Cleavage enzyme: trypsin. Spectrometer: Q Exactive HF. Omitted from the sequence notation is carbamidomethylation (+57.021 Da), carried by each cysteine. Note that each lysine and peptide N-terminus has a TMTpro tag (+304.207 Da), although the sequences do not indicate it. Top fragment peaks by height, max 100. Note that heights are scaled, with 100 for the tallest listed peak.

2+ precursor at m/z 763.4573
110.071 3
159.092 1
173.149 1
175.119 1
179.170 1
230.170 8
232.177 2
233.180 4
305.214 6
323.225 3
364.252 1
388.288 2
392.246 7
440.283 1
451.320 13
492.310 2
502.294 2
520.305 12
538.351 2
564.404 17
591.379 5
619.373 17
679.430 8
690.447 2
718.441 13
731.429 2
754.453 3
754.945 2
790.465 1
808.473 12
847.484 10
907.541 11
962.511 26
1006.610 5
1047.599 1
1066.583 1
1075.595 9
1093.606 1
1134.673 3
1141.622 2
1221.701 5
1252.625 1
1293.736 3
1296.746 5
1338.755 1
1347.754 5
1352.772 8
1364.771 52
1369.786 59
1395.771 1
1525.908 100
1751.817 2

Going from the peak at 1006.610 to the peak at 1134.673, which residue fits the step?
Between the peaks lies a gap of 128.063, matching glutamine (Q), for which the residue mass is 128.059.

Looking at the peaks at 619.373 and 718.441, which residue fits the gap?
The observed gap, 99.068, agrees with the residue mass of valine (V), 99.068.

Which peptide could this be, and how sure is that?
  SQVVEDLK (near certain)

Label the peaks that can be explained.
[(305.214, "intact tag"), (364.252, "a_1"), (392.246, "b_1"), (451.320, "y_1"), (492.310, "a_2"), (502.294, "b_2-H2O"), (520.305, "b_2"), (564.404, "y_2"), (591.379, "a_3"), (619.373, "b_3"), (679.430, "y_3"), (690.447, "a_4"), (718.441, "b_4"), (754.453, "prec-H2O^2"), (754.945, "prec-NH3^2"), (790.465, "y_4-H2O"), (808.473, "y_4"), (847.484, "b_5"), (907.541, "y_5"), (962.511, "b_6"), (1006.610, "y_6"), (1047.599, "a_7"), (1075.595, "b_7"), (1134.673, "y_7"), (1525.908, "prec")]

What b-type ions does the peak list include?
b1, b2, b3, b4, b5, b6 and b7.